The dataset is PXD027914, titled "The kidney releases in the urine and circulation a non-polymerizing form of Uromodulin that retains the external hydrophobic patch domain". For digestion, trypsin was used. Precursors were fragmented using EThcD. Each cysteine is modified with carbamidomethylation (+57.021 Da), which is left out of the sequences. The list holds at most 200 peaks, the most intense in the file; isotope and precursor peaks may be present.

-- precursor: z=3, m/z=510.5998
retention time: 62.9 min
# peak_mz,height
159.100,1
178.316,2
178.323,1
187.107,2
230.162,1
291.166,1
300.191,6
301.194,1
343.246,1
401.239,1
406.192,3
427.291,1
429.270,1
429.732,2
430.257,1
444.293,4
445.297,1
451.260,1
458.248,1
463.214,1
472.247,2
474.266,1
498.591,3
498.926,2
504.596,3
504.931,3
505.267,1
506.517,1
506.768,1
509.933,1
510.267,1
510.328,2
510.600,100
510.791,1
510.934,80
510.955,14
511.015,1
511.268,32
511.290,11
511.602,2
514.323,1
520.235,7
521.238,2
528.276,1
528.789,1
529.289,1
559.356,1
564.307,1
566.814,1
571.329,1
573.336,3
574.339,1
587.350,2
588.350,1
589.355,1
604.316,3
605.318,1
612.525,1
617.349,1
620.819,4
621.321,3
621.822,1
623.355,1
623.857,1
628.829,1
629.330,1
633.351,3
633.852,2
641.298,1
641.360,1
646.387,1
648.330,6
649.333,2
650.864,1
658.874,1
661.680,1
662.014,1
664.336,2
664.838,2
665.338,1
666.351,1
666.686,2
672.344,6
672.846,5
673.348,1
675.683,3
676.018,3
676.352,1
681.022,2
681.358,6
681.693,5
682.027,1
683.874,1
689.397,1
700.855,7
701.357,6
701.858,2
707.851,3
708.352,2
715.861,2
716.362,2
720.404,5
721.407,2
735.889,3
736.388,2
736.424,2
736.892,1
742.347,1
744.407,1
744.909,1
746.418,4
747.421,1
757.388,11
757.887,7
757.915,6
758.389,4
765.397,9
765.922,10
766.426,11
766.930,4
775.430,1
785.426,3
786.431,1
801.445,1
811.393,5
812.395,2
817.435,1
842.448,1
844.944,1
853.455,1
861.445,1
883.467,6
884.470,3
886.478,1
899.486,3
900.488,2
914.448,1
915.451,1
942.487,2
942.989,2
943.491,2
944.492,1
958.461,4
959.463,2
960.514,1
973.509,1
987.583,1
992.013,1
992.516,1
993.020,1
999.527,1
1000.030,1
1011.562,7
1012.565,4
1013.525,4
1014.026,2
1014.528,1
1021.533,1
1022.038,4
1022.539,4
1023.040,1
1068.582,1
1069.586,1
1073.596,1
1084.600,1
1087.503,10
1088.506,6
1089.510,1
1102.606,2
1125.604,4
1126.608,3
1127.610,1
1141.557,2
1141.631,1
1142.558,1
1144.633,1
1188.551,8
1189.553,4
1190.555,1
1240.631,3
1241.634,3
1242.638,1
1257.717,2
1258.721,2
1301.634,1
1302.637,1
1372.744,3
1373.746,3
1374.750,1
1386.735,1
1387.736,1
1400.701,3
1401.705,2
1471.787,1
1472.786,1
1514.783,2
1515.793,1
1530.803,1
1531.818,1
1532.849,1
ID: VSSDGGKYFETLVK
How sure: secure
Modified residues: none
Chemical formula: C69H108N16O23
Monoisotopic mass: 1528.7773 Da
Residues whose order the peaks leave open: none
Identified fragments: 589.355 y5 | 736.424 y6 | 899.486 y7 | 1084.600 y9 | 1141.631 y10 | 628.829 y11++ | 672.344 y12++ | 715.861 y13++ | 230.162 z2 | 343.246 z3 | 444.293 z4 | 573.336 z5 | 720.404 z6 | 883.467 z7 | 1011.562 z8 | 1068.582 z9 | 1125.604 z10 | 1240.631 z11 | 620.819 z11++ | 664.336 z12++ | 707.851 z13++ | 187.107 b2 | 291.166 c3 | 406.192 c4 | 463.214 c5 | 520.235 c6 | 648.330 c7 | 811.393 c8 | 958.461 c9 | 1087.503 c10 | 1188.551 c11 | 1301.634 c12 | 1400.701 c13 | 700.855 c13++ | 574.339 z5+H | 721.407 z6+H | 884.470 z7+H | 1012.565 z8+H | 1069.586 z9+H | 1126.608 z10+H | 1241.634 z11+H | 504.596 precursor-H2O+++ | 510.600 precursor+++ | 765.397 precursor++ | 445.297 z4 iso1 | 504.931 precursor-H2O+++ iso1 | 505.267 precursor-H2O+++ iso2 | 510.934 precursor+++ iso1 | 511.268 precursor+++ iso2 | 511.602 precursor+++ iso3 | 521.238 c6 iso1 | 621.321 z11++ iso1 | 621.822 z11++ iso2 | 629.330 y11++ iso1 | 649.333 c7 iso1 | 664.838 z12++ iso1 | 665.338 z12++ iso2 | 672.846 y12++ iso1 | 673.348 y12++ iso2 | 701.357 c13++ iso1 | 701.858 c13++ iso2 | 708.352 z13++ iso1 | 716.362 y13++ iso1 | 812.395 c8 iso1 | 900.488 y7 iso1 | 959.463 c9 iso1 | 1088.506 c10 iso1 | 1089.510 c10 iso2 | 1127.610 z10+H iso1 | 1189.553 c11 iso1 | 1190.555 c11 iso2 | 1242.638 z11+H iso1 | 1302.637 c12 iso1 | 1401.705 c13 iso1